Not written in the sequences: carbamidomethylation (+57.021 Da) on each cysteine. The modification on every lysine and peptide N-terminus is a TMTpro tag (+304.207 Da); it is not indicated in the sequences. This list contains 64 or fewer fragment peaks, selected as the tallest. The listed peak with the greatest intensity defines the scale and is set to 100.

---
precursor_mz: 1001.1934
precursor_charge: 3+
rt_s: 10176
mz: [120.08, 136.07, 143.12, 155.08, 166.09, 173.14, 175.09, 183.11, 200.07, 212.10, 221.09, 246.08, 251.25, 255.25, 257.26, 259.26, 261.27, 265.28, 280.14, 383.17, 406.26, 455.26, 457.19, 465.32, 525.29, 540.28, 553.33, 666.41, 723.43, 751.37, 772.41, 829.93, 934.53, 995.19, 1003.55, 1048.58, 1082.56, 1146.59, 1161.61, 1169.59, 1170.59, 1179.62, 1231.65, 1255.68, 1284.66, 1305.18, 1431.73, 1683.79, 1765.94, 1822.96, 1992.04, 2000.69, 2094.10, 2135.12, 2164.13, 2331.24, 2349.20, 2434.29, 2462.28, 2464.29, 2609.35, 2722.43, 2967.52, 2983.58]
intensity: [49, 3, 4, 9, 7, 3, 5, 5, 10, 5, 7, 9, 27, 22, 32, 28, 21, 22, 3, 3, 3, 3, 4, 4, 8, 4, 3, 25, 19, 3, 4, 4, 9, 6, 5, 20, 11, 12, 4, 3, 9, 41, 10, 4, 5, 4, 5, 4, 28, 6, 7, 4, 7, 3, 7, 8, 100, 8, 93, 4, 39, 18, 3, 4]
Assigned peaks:
F immonium: 120.08
Y immonium: 136.07
y(1): 166.09
internal GPG: 212.10
internal GY: 221.09
b(1): 406.26
internal PGGNM: 457.19
y(4): 540.28
b(2): 553.33
b(3): 666.41
b(4): 723.43
b(7): 934.53
precursor-H2O+++: 995.19
b(8): 1048.58
b(18)++: 1082.56
b(19)++: 1146.59
b(9)-H2O: 1161.61
b(9): 1179.62
b(21)++: 1231.65
b(22)++: 1305.18
b(14): 1765.94
y(16): 1822.96
b(16): 1992.04
b(18): 2164.13
b(20): 2349.20
a(21): 2434.29
b(21): 2462.28
b(22): 2609.35
b(23): 2722.43
Potential peptides: {"TFIGPGGNMPGYLRPETAQGIFLNF": "99%"}
PTMs: only the fixed ones
Theoretical neutral mass: 3000.5492 Da
Error: +3.0 ppm
Explained intensity: 65%
Bond coverage: 16 of 24
Protein match: Glycine--tRNA ligase (Gars1, A0A9J7JZ26)
Neutral mass: 3000.558 Da
Order taken from the database: P5-G7, P10-R14, P15-E16, T17-A18

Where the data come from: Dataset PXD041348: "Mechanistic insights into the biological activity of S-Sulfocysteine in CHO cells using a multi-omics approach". The origin of the sample is Cricetulus griseus. Conditions of this sample: run type: fraction series; strain: CHO-K1 GS; material: cells; extract: tryptic peptides, high pH reversed-phase fraction; fraction: fraction 4. Proteins were subjected to digestion with trypsin. Measured on timsTOF Pro.